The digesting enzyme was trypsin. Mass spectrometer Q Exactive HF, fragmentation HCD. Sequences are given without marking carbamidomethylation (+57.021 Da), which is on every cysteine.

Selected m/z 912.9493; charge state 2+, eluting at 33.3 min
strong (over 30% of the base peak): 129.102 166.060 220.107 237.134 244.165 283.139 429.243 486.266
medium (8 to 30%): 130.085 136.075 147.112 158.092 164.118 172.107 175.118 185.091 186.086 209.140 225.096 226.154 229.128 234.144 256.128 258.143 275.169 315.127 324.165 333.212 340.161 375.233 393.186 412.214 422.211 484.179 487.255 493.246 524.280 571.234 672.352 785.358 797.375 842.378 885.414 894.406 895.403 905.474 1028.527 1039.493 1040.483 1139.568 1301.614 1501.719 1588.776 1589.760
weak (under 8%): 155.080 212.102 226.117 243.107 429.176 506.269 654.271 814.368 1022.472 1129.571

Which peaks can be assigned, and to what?
147.112 (y1+) | 244.165 (y2+) | 1028.527 (y9+) | 1129.571 (y10+) | 1301.614 (y12+) | 1501.719 (y14+) | 1588.776 (y15+) | 237.134 (b2+) | 324.165 (b3+) | 524.280 (b5+) | 797.375 (b8+) | 129.102 (y1-H2O+) | 130.085 (y1-NH3+) | 226.154 (y2-H2O+) | 393.186 (b4-H2O+) | 506.269 (b5-H2O+) | 209.140 (a2+) | 258.143 (SLG internal) | 571.234 (PQSEE internal)

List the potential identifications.
VHSSLGDTPQSEETLPK (0.99)